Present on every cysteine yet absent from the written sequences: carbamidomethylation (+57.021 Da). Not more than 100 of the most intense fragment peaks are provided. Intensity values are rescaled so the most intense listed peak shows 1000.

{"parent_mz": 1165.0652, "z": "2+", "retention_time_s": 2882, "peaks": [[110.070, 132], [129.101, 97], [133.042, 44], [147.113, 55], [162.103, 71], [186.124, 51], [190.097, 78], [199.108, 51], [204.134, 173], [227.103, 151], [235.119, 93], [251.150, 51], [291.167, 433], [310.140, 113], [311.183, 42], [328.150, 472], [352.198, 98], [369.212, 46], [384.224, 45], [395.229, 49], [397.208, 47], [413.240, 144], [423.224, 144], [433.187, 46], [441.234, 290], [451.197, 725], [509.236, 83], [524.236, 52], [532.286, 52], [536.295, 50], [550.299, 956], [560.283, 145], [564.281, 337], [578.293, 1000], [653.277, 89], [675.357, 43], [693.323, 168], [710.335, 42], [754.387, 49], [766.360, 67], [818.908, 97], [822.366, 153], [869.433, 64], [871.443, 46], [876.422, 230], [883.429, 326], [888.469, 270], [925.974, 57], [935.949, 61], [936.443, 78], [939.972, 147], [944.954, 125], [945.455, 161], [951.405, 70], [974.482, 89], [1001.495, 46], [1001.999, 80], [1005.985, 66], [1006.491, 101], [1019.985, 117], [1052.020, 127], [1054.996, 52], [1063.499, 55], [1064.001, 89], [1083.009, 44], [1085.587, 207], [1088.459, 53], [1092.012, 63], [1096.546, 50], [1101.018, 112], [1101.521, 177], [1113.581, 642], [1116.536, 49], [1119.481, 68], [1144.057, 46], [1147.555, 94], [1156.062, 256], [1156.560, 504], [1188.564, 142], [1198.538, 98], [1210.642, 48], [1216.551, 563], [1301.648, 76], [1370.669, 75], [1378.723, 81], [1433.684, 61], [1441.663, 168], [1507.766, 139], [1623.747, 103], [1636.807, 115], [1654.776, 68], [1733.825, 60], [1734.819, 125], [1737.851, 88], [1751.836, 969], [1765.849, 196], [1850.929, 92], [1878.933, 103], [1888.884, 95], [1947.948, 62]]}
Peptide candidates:
1. PETLHPGRPQPPAEEELCSGK	99%
Mods: only the fixed ones | Share of listed intensity explained: 87% | Bonds covered: 17 of 20 | Protein: Vitronectin (VTN, P04004) | Position in protein: 139-159 | Neutral mass: 2328.116 Da | Residues the ladder does not order: G7-R8, P9-Q10, P12-A13
Peaks accounted for: y1 at 147.113, y2 at 204.134, y3 at 291.167, y4 at 451.197, y5 at 564.281, y6 at 693.323, y7 at 822.366, y8 at 951.405, y11 at 1216.551, y13 at 1441.663, y15 at 1654.776, y16 at 1751.836, y16++ at 876.422, y17 at 1888.884, y17++ at 944.954, y18++ at 1001.495, y19++ at 1052.020, y20++ at 1116.536, b2 at 227.103, b3 at 328.150, b4 at 441.234, b5 at 578.293, b8 at 888.469, b10 at 1113.581, b11 at 1210.642, b13 at 1378.723, b14 at 1507.766, b14++ at 754.387, b15 at 1636.807, b15++ at 818.908, b16 at 1765.849, b16++ at 883.429, b17 at 1878.933, b17++ at 939.972, b18++ at 1019.985, b19++ at 1063.499, b20++ at 1092.012, y1-H2O at 129.101, y2-H2O at 186.124, y4-H2O at 433.187, y11-H2O at 1198.538, y16-H2O at 1733.825, y16-NH3 at 1734.819, y17-H2O++ at 935.949, y17-NH3++ at 936.443, b3-H2O at 310.140, b4-H2O at 423.224, b5-H2O at 560.283, b8-NH3 at 871.443, b10-NH3 at 1096.546, b19-NH3++ at 1054.996, b20-H2O++ at 1083.009, a2 at 199.108, a4 at 413.240, a5 at 550.299, a10 at 1085.587, a16 at 1737.851, a17 at 1850.929, precursor-H2O++ at 1156.062, precursor-NH3++ at 1156.560, int(HP) at 235.119, int(LH) at 251.150, int(PGR) at 311.183, int(TLH) at 352.198, int(PPAEE) at 524.236, int(PGRPQ) at 536.295, int(PPAEEE) at 653.277, imm H at 110.070, imm C(cam) at 133.042, y17++ M+1 at 945.455, y18++ M+1 at 1001.999, b19++ M+1 at 1064.001

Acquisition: Material from Homo sapiens was analysed. Proteolysis: trypsin. Fragmentation: HCD.